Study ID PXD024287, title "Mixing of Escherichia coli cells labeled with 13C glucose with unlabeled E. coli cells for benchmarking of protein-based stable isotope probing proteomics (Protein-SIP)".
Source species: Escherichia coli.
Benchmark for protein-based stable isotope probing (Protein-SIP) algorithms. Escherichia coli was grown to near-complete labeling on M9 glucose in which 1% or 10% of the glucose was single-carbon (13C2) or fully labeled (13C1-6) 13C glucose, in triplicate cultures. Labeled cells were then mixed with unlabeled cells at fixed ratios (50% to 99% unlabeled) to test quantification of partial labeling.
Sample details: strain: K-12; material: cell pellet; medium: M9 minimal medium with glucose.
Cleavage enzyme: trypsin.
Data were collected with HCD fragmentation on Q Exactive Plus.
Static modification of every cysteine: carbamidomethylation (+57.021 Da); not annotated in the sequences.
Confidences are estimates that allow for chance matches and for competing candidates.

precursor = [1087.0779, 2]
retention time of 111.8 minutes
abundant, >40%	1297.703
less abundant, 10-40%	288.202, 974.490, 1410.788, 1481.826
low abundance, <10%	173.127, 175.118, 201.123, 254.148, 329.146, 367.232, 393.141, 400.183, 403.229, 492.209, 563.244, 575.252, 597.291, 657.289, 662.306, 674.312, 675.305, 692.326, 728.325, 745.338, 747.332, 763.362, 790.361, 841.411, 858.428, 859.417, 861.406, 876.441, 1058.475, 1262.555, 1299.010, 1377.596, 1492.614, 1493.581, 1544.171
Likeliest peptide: TVYDNVAIPLIIAGASGDDIR (very strong)
Elemental formula: C96H157N25O32
Calculated monoisotopic mass: 2172.1426 Da
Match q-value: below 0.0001
Species: Escherichia coli
What each peak is: 1297.703 is y13; 1481.826 is y15; 288.202 is y2; 1410.788 is y14; 974.490 is y10; 745.338 is b7-H2O; 674.312 is b6-H2O; 675.305 is b6-NH3; 861.406 is y9; 175.118 is y1; 858.428 is b8-H2O; 859.417 is b8-NH3; 173.127 is a2; 692.326 is b6; 790.361 is y8; 876.441 is b8; 492.209 is internal-VYDN; 403.229 is y3; 662.306 is y6; 400.183 is internal-DNVA; 575.252 is b5-H2O; 329.146 is internal-DNV; 763.362 is b7; 393.141 is internal-YDN; 201.123 is b2